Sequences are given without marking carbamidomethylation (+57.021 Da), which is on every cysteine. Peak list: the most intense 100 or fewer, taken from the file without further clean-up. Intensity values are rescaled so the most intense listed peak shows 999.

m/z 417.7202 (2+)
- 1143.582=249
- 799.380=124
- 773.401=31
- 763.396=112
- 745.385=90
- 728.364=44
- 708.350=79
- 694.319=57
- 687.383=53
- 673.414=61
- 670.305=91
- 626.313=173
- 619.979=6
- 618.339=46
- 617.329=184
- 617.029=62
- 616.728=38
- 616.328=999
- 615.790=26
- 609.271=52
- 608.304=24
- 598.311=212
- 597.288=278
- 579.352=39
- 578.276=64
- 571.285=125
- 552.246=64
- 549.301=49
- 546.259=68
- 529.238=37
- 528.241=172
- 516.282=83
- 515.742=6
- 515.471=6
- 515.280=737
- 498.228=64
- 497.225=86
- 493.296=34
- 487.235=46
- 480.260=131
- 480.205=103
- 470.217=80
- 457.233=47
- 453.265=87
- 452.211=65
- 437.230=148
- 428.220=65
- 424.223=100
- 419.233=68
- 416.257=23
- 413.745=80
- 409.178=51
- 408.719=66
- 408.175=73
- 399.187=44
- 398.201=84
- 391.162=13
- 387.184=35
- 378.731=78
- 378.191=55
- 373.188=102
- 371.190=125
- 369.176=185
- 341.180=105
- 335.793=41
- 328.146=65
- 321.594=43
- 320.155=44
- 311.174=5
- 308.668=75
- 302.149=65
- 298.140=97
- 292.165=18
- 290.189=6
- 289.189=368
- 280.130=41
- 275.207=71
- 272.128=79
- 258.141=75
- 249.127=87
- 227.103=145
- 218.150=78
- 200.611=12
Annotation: 218.150 = y(2) +AK | 289.189 = y(3) +A | 515.280 = y(5) +PE | 258.141 = y(5)++ | 616.328 = y(6) +T | 308.668 = y(6)++ | 763.396 = y(7) +F | 320.155 = b(3) +AFT | 546.259 = b(5) +PE | 200.611 = y(4)-H2O++ | 598.311 = y(6)-H2O | 745.385 = y(7)-H2O | 302.149 = b(3)-H2O | 528.241 = b(5)-H2O | 670.305 = b(7)-H2O | 292.165 = a(3) | 408.719 = precursor-H2O++ | 227.103 = int(PE) | 280.130 = int(PEA-H2O) | 298.140 = int(PEA) | 369.176 = int(PEAA) | 399.187 = int(TPEA) | 516.282 = y(5) 13C | 617.329 = y(6) 13C
Leading candidate: AFTPEAAK
Reliability: very likely
Mods: none
Molecular formula: C38H59N9O12
Monoisotopic mass: 833.4283 Da
Precursor error: -3.0 ppm
Explained intensity: 50%
Cleavages seen: 5 of 7
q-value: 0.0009
Neutral mass: 833.426 Da

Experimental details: The peptides come from proteins digested with trypsin. Acquisition was done on timsTOF Pro.